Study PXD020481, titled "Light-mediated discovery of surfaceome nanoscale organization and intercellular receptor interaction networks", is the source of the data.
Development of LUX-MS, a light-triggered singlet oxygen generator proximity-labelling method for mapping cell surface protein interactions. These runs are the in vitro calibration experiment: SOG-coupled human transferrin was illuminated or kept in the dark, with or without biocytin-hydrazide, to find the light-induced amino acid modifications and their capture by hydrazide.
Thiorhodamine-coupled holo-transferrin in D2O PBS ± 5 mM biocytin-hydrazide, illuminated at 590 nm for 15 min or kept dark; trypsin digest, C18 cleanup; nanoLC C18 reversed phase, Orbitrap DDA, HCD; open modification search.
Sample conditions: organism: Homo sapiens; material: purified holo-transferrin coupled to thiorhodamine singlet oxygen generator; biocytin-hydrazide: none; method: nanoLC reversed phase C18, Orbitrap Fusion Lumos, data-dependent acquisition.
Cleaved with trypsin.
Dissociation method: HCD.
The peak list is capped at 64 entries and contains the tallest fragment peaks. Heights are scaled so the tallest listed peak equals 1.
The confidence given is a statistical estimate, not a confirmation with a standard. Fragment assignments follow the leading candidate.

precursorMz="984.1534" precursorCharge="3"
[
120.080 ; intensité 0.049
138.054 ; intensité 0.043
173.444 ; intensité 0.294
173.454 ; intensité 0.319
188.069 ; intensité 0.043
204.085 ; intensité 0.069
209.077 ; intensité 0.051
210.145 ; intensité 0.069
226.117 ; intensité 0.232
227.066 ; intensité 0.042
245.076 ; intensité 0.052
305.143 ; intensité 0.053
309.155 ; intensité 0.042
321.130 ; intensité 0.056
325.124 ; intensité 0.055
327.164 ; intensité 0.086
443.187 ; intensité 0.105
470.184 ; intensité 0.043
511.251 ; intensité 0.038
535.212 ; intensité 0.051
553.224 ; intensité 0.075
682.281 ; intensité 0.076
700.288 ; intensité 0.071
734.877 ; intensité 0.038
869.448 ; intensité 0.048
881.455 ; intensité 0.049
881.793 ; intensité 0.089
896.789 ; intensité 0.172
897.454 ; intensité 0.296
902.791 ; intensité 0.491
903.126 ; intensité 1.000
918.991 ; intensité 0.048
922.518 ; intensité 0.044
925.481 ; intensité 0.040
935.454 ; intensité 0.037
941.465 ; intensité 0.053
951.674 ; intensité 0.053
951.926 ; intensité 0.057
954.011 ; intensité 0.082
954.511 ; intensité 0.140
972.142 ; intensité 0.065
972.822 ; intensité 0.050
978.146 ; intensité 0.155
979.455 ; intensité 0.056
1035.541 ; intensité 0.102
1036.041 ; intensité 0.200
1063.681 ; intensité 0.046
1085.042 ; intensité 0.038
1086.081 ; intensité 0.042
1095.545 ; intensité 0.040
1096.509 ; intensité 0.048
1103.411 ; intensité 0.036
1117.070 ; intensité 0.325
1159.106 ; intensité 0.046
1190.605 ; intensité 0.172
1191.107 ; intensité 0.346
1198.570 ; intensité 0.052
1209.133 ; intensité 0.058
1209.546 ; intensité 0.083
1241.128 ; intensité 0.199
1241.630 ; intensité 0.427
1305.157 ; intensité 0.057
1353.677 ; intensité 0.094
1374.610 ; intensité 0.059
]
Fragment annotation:
ion	m/z
y(23)^3 isotope	903.126
y(23)^3	902.791
y(21)^2 isotope	1241.630
y(20)^2 isotope	1191.107
y(19)^2	1117.070
y(18)^2 isotope	1036.041
y(21)^2	1241.128
y(20)^2	1190.605
prec-18^3	978.146
y(17)^2 isotope	954.511
y(18)^2	1035.541
y(23)^2	1353.677
internal PQT	327.164
y(17)^2	954.011
b(5)-18	553.224
b(6)-18	700.288
y(21)-64^2	1209.133
y(22)^2	1305.157
b(2)	245.076
imm. F	120.080
y(9)	1096.509
b(4)	470.184
internal PQT-18	309.155
b(2)-18	227.066
Leading candidate: EDPQTFYYAVAVVKKDSGFQM[Oxidation]NQLR [0.90]
Elemental formula: C132H200N34O41S
Monoisotopic mass: 2949.4331 Da
Mass error: +1.8 ppm
Source protein: Serotransferrin (TF, P02787)
Organism: Homo sapiens